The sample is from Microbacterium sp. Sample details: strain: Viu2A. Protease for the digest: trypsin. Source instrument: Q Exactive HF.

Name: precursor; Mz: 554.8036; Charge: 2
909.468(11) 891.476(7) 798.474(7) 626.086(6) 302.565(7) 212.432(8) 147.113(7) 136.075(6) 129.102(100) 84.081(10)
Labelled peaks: y(1) +K 147.113; y(1)-H2O 129.102; K-NH3 immonium 84.081
Best match: KRHSGGNPQK
Est. probability: 0.60
Runners-up: anything else (0.40)